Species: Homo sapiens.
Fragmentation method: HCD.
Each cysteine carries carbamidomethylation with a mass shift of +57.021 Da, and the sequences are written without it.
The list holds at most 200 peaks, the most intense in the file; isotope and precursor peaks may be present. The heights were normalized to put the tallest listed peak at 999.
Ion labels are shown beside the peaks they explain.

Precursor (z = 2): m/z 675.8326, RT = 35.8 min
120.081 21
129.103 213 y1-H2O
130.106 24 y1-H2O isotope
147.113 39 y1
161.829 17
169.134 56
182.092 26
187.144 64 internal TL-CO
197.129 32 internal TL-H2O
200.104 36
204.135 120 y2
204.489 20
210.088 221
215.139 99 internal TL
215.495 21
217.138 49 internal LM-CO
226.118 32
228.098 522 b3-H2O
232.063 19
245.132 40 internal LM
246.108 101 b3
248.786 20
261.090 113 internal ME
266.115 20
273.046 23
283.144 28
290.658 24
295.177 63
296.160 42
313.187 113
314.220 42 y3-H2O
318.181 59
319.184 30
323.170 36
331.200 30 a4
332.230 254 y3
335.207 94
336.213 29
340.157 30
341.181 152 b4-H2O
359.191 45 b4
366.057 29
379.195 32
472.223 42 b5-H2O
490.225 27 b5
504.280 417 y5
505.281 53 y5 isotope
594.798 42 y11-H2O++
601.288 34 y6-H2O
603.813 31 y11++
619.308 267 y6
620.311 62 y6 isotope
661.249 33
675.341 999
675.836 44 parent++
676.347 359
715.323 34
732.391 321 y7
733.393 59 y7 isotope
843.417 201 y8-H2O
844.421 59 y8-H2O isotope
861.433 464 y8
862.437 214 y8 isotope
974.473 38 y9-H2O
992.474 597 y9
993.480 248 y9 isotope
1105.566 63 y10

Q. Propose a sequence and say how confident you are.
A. GSTLMEIDGDKGK - 99%

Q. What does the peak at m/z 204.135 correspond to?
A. That's y2 at m/z 204.135, in other words the last 2 residues (GK), charge 1+.

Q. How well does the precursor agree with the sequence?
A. The calculated value is m/z 675.8321, and the resulting error is +0.7 ppm.